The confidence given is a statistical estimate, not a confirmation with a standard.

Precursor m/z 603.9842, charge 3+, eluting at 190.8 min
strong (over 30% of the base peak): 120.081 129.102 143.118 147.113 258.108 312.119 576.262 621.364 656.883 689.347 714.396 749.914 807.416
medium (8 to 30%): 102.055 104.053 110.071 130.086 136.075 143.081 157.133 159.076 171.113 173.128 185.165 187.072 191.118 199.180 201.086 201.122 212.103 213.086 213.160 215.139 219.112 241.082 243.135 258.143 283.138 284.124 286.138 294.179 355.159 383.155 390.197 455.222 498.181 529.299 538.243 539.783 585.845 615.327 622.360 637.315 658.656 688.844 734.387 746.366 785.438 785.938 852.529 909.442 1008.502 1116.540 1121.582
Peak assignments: 147.113 is y1 +K, 390.197 is y3 +NE, 576.262 is y5 +GE, 689.347 is y6 +I, 529.299 is y9 2+ +RVL, 585.845 is y10 2+ +L, 621.364 is y11 2+ +A, 656.883 is y12 2+ +A, 714.396 is y13 2+ +D, 749.914 is y14 2+ +A, 785.438 is y15 2+ +A, 241.082 is b2 +(-17.03)-QE, 312.119 is b3 +A, 383.155 is b4 +A, 498.181 is b5 +D, 909.442 is b9, 455.222 is b9 2+, 1008.502 is b10 +V, 129.102 is y1-H2O, 130.086 is y1-NH3, 258.143 is y2-H2O, 213.086 is a2, 284.124 is a3, 355.159 is a4, 143.081 is AA internal, 143.118 is IG-CO internal, 159.076 is AD-CO internal, 171.113 is IG internal, 185.165 is VL-CO internal, 187.072 is AD internal, 201.086 is EA internal, 213.160 is VL internal, 258.108 is AAD internal, 102.055 is imm. E, 785.938 is y15 2+ M+1
Candidates, best first: {"(-17.03)-QEAADAALRVLIGENEK": "99%"}
Modified residues: cyclisation to pyroglutamate on the N-terminus
Theoretical neutral mass: 1808.9268 Da
Backbone bonds with an ion: 13 of 16
Species: Homo sapiens
Order not shown by the fragments: Q1-E2, G13-E14, N15-E16

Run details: Biological source: Homo sapiens. Sample details: material: colorectal tissue, microdissected cells (FFPE); clinical group: adenoma. The digesting enzyme was trypsin. The fragments were produced by HCD.